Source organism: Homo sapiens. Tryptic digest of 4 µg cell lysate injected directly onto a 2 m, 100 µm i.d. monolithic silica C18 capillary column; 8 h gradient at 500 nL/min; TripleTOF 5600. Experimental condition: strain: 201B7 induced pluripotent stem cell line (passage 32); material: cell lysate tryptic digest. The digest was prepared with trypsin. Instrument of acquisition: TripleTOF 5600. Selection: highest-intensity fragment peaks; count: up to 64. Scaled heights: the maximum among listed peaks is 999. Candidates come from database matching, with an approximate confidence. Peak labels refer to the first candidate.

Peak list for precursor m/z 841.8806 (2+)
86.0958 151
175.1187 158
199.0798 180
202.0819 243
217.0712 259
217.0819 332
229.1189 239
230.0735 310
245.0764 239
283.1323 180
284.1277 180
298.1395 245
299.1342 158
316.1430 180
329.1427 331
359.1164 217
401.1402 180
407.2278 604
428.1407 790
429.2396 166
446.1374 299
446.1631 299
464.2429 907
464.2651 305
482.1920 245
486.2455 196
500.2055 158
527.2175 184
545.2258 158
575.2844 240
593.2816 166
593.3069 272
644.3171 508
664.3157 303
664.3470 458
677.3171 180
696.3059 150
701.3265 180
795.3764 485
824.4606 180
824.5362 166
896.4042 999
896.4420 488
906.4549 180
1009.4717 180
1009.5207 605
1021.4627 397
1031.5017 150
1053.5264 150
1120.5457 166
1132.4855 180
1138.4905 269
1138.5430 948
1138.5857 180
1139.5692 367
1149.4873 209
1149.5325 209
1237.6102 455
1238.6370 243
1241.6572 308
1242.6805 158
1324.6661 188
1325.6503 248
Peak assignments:
m/z 407.2278: y3
m/z 464.2429: y4
m/z 593.2816: y5
m/z 795.3764: y7
m/z 896.4042: y8
m/z 1009.5207: y9
m/z 1138.5430: y10
m/z 1237.6102: y11
m/z 1324.6661: y12
m/z 245.0764: b2
m/z 359.1164: b3
m/z 545.2258: b5
m/z 575.2844: y5-H2O
m/z 1120.5457: y10-H2O
m/z 428.1407: b4-H2O
m/z 527.2175: b5-H2O
m/z 217.0819: a2
m/z 202.0819: int NS
m/z 229.1189: int VE
m/z 86.0958: L/I immonium
Candidate: DENSVELTMAEGPYK
Reliability: 0.99
Competing matches: -
Error: -2.3 ppm; Share of listed intensity explained: 45%; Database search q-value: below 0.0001; Residues the ladder does not order: D1-E2, M9-A10, P13-K15